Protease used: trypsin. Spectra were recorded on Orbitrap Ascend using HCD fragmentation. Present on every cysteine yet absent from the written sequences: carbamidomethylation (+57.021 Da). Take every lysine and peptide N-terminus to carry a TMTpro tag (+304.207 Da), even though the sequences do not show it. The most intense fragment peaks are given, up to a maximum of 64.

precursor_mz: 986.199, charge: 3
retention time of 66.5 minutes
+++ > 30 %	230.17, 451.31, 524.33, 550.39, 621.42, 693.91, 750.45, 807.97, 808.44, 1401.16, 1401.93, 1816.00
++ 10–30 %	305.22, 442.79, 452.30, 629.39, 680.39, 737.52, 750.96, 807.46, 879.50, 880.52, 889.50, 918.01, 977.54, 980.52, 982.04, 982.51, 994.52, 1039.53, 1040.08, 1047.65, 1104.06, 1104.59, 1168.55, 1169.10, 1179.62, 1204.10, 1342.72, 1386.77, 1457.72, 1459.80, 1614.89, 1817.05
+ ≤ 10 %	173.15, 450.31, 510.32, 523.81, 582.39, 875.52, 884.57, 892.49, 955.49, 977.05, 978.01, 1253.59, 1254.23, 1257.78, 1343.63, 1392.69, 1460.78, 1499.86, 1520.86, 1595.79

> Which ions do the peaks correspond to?
y1 +K = 451.31; y2 +V = 550.39; y3 +A = 621.42; y5 +EE = 879.50; y6 +D = 994.52; y8 +GQ = 1179.62; y10 +DY = 1457.72; y14^2+ = 955.49; b1 +K = 737.52; b2 +F = 884.57; b2^2+ = 442.79; b3 +Y = 1047.65; b3^2+ = 524.33; b5 +PL = 1257.78; b5^2+ = 629.39; b6^2+ +E = 693.91; b7^2+ +I = 750.45; b8^2+ +D = 807.97; b9^2+ +Y = 889.50; b10^2+ +G = 918.01; b11^2+ +Q = 982.04; b12^2+ +D = 1039.53; b13^2+ +E = 1104.06; b15^2+ +EA = 1204.10; y7-18 = 1104.59; b10-18 = 1817.05; prec-17^3+ = 980.52

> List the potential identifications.
KFYPLEIDYGQDEEAVK 99%

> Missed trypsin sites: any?
1, namely after K1.

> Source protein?
Poly [ADP-ribose] polymerase 1 (PARP1, P09874, Homo sapiens), residues 637 to 653 (shared; other genes: 1).

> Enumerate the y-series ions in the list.
y1, y2, y3, y5, y6, y8, y10 and y14.

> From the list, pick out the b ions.
b1, b2, b3, b5, b6, b7, b8, b9, b10, b11, b12, b13 and b15.